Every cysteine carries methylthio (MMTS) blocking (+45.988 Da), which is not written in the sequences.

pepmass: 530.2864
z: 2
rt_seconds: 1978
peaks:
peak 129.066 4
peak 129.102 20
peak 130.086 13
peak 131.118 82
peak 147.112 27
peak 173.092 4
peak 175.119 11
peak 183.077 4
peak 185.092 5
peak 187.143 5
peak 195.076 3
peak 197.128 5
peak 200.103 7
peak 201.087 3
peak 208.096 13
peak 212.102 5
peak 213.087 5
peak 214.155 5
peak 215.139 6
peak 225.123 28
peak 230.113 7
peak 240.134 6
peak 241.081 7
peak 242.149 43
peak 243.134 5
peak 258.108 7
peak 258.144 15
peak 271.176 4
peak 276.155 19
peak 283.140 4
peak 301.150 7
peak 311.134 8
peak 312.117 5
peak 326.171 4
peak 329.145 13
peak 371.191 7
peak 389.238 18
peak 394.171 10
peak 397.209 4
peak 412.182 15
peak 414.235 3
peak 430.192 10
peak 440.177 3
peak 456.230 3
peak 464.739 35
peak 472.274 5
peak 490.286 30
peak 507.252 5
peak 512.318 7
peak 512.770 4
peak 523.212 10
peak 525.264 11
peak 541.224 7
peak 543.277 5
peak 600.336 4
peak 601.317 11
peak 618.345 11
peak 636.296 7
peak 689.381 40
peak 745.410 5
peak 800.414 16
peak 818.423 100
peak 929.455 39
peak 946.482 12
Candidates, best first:
1. LQEAQTLEK - firm
Elemental formula: C45H78N12O17
Intensity explained: 71%
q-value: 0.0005
Protein: Uncharacterized protein (AXG93_1881s1240, A0A176W5B2)
Protein positions: 1839-1847
Order not fixed by the main ion series: none
Fragment annotation: 818.42 -> y7 | 242.15 -> b2 | 689.38 -> y6 | 929.46 -> y8-NH3 | 464.74 -> y8-H2O 2+ | 490.29 -> y4 | 225.12 -> b2-NH3 | 147.11 -> y1 | 129.10 -> y1-H2O | 276.16 -> y2 | 389.24 -> y3 | 800.41 -> y7-H2O | 258.14 -> y2-H2O | 130.09 -> y1-NH3 | 329.15 -> internal-QEA | 946.48 -> y8 | 601.32 -> y5-NH3 | 618.35 -> y5 | 430.19 -> internal-EAQT | 311.13 -> internal-QEA-H2O | 371.19 -> b3 | 200.10 -> internal-AQ | 230.11 -> internal-QT | 258.11 -> internal-QE | 301.15 -> internal-AQT | 215.14 -> internal-TL | 243.13 -> internal-LE | 197.13 -> internal-TL-H2O | 214.16 -> a2 | 187.14 -> internal-TL-CO | 212.10 -> internal-QT-H2O | 472.27 -> y4-H2O | 183.08 -> internal-EA-H2O | 600.34 -> y5-H2O | 283.14 -> internal-AQT-H2O | 173.09 -> internal-EA-CO | 414.24 -> internal-AQTL | 201.09 -> internal-EA

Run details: organism=Marchantia polymorpha. Peptides were produced with trypsin as the protease. Recorded with HCD fragmentation (instrument: Orbitrap Exploris 480).